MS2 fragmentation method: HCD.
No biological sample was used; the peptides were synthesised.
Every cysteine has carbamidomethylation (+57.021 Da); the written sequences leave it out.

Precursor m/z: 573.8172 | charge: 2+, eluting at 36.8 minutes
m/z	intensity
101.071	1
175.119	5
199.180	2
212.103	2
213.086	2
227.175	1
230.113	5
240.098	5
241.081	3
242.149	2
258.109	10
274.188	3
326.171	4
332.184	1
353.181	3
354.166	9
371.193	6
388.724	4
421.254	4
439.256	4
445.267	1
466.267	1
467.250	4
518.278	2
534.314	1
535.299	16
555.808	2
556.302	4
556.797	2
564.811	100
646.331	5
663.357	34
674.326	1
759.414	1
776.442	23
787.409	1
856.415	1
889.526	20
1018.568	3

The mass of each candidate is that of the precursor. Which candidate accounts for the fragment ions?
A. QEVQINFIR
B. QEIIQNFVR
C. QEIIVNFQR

QEIIQNFVR, choice B. Looking at matched b and y ions, we get 5 for A, 13 for B and 10 for C.

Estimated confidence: 0.99
Assigned peaks:
101.071,a1
175.119,y1
199.180,int II-CO
227.175,int II
230.113,a2
240.098,b2-H2O
241.081,b2-NH3
242.149,int IQ
258.109,b2
274.188,y2
332.184,y5(2+)
353.181,b3-H2O
354.166,b3-NH3
371.193,b3
388.724,y6(2+)
421.254,y3
445.267,y7(2+)
466.267,b4-H2O
467.250,b4-NH3
518.278,y4-NH3
535.299,y4
564.811,p-H2O(2+)
646.331,y5-NH3
663.357,y5
759.414,y6-NH3
776.442,y6
856.415,b7-NH3
889.526,y7
1018.568,y8